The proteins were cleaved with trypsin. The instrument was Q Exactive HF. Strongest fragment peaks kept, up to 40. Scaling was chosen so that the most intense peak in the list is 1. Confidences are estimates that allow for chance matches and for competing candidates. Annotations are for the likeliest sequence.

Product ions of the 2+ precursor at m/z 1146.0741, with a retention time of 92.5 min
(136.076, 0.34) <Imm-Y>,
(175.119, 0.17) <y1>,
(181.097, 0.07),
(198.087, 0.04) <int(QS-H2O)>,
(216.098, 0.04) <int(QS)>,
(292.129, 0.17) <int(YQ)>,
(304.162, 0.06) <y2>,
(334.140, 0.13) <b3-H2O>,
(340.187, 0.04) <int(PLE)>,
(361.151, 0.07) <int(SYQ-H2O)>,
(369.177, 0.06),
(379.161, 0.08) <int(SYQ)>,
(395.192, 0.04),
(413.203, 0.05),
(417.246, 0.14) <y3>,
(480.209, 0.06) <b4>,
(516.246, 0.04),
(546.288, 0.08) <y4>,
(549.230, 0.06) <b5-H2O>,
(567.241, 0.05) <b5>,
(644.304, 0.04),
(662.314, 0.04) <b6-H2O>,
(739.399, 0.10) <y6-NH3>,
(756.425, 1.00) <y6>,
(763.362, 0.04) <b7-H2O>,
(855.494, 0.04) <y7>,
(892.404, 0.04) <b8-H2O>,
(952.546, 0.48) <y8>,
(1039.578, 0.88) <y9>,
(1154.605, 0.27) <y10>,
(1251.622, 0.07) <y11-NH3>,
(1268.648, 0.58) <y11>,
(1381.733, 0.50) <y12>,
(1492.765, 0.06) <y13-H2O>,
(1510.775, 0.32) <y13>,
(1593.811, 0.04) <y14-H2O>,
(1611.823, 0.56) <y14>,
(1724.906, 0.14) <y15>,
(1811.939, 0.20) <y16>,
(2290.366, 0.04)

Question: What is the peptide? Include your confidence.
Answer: TSYQSLTELNDSPVPLELER, probability 99%

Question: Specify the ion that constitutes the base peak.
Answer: It is y6 at m/z 756.425: the last 6 residues (PLELER), charge 1+.

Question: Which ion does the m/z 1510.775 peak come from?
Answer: m/z 1510.775 corresponds to y13, i.e. the last 13 residues (ELNDSPVPLELER), charge 1+.

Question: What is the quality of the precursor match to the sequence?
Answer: Calculation gives m/z 1146.0737, hence an error of +0.3 ppm.

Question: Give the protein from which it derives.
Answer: Syntaxin binding protein 5L (Stxbp5l, D3ZU84), residues 723 to 742.